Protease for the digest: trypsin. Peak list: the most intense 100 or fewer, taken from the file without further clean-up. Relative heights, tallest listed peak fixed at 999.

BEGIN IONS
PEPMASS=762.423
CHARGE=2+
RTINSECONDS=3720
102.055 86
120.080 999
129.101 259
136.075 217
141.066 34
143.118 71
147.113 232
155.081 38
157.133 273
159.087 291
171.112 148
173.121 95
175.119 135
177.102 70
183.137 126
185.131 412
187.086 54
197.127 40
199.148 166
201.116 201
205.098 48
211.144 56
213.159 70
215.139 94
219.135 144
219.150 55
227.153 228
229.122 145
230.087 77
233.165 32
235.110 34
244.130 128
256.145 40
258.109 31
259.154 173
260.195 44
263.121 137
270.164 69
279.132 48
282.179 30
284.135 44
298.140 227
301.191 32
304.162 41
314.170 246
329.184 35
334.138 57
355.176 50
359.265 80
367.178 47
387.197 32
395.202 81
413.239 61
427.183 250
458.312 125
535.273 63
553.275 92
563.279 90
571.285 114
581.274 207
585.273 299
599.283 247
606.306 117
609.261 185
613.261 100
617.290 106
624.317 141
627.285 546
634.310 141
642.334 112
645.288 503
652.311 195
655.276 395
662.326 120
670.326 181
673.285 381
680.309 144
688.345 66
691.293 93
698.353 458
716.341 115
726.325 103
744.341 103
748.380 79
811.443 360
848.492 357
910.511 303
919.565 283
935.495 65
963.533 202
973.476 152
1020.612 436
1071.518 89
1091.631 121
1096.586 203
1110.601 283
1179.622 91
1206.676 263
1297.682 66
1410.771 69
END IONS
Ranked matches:
1. IGFN[+0.9840]ATGYAGLVLVK (high)
Formula: C72H114N16O20; Theoretical neutral mass: 1522.8395 Da; Share of listed intensity explained: 23%; Observed mass: 1522.831 Da; Residues the ladder does not order: Y8-V12, L13-V14
Matched peaks: 147.113 -> y1; 359.265 -> y3; 919.565 -> y9; 1020.612 -> y10; 1091.631 -> y11; 1206.676 -> y12; 1410.771 -> y14; 171.112 -> b2; 662.326 -> b7; 645.288 -> b7-17; 143.118 -> a2; 334.138 -> int(FN[+0.9840]A); 120.080 -> F immonium; 136.075 -> Y immonium